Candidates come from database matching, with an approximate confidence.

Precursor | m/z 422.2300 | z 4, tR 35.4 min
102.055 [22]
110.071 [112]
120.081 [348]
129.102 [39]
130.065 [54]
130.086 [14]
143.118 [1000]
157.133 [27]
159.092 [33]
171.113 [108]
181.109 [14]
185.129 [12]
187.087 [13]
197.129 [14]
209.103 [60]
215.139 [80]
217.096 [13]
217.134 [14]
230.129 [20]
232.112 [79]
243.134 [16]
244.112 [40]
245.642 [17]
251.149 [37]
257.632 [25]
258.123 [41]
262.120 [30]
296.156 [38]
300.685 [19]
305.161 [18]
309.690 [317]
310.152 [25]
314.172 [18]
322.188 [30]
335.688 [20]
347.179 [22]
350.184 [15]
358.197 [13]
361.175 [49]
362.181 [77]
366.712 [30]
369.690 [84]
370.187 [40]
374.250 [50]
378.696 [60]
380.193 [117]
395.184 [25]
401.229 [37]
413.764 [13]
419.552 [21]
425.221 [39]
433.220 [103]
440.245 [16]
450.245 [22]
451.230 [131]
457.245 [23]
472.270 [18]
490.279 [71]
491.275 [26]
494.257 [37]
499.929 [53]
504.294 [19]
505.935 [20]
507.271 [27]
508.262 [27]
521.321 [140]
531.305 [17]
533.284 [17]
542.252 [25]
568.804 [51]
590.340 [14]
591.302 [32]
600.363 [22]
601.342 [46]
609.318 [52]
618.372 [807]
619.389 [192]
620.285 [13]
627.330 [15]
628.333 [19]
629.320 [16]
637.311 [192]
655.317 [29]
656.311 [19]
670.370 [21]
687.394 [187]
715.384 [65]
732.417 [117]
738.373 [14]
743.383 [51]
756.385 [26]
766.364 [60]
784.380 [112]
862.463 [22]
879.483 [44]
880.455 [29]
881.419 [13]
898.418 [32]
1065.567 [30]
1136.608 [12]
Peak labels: 374.250 [y3+], 521.321 [y4+], 618.372 [y5+], 309.690 [y5++], 732.417 [y6+], 366.712 [y6++], 879.483 [y7+], 440.245 [y7++], 1065.567 [y8+], 533.284 [y8++], 1136.608 [y9+], 568.804 [y9++], 425.221 [y10+++], 505.935 [y12+++], 171.113 [b2+], 129.102 [y1-H2O+], 130.086 [y1-NH3+], 504.294 [y4-NH3+], 601.342 [y5-NH3+], 715.384 [y6-NH3+], 358.197 [y6-NH3++], 862.463 [y7-NH3+], 143.118 [a2+], 181.109 [internal HA-CO], 209.103 [internal HA], 215.139 [internal IE-CO], 230.129 [internal AW-CO], 243.134 [internal IE], 251.149 [internal LH], 258.123 [internal AW], 262.120 [internal FN], 322.188 [internal LHA], 362.181 [internal ELH-H2O], 380.193 [internal ELH], 395.184 [internal HAW], 401.229 [internal PFR], 451.230 [internal ELHA], 472.270 [internal PFRA], 542.252 [internal HAWF], 102.055 [Imm-E], 110.071 [Imm-H], 120.081 [Imm-F], 159.092 [Imm-W]
Peptide call: GIELHAWFNPFRAK - almost certain, 99%
Mods: none
Monoisotopic mass: 1684.8838 Da
Intensity explained: 65%
Cleavages seen: 9 of 13
Protein match: Fibronectin type-III domain-containing protein (Amuc_1593, B2ULM6)
Residues: 127-140
Taxon: Akkermansia muciniphila
Measured neutral mass: 1684.891 Da
Order not shown by the fragments: G1-I2, E3-L4, R12-K14

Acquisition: The sample is from Akkermansia muciniphila ATCC BAA-835. Sample details: strain: MucT (ATCC BAA-835); material: cells; medium: basal medium; treatment: vehicle control; time: 12 h. Digestion enzyme: trypsin. Run on Orbitrap Exploris 480, fragmented with HCD.